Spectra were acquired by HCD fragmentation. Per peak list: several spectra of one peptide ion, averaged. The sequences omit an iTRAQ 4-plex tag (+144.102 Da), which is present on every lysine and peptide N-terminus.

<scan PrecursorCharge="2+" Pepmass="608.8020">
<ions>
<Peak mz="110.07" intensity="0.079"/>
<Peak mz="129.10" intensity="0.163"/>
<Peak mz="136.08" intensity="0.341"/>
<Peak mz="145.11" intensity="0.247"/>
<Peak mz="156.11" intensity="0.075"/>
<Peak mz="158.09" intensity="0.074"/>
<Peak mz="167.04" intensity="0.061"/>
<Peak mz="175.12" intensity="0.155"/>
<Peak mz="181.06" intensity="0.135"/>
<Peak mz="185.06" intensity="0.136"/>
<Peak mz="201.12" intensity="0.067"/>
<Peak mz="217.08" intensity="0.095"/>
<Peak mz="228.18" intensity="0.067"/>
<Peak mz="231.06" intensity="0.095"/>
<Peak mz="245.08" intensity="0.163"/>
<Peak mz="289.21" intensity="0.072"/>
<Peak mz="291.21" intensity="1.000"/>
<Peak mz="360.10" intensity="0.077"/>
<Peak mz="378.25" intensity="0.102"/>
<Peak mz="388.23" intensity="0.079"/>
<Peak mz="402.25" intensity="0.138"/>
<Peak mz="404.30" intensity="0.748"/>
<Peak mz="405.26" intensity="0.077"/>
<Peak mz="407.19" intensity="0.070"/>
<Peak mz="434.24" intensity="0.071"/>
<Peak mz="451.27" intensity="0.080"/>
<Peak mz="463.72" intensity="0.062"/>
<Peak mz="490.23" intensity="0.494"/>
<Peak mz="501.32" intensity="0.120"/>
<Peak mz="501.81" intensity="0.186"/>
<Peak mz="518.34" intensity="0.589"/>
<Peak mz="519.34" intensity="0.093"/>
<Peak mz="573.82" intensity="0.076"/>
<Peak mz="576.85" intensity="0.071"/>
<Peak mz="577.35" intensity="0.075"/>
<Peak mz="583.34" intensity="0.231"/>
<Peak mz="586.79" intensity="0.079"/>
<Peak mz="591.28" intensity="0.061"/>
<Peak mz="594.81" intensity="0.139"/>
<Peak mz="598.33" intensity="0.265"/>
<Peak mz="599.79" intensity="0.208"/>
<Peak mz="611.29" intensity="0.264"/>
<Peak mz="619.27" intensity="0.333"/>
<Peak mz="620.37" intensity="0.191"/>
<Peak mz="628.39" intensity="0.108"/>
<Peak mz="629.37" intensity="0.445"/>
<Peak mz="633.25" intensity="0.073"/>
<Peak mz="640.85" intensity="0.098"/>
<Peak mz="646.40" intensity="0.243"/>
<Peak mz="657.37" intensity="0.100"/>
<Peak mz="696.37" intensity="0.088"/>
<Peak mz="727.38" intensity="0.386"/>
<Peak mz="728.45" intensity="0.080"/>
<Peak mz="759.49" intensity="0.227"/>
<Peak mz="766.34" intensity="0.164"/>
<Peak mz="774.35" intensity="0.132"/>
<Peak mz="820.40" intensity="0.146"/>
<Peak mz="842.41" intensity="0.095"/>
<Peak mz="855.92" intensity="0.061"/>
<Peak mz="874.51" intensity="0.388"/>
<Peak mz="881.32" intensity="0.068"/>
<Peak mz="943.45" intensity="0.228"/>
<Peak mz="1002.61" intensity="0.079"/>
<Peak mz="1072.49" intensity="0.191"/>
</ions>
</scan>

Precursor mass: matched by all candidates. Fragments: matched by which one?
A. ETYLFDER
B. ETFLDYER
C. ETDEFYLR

ETDEFYLR, labeled C.

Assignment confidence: 99%
Ions assigned: 136.08 Imm-Y | 145.11 whole tag | 158.09 y1-NH3 | 175.12 y1 | 434.24 y3-NH3 | 451.27 y3 | 463.72 y7-NH3²⁺ | 490.23 b3 | 591.28 a4 | 598.33 y4 | 599.79 prec-H2O²⁺ | 619.27 b4 | 727.38 y5 | 766.34 b5 | 842.41 y6 | 943.45 y7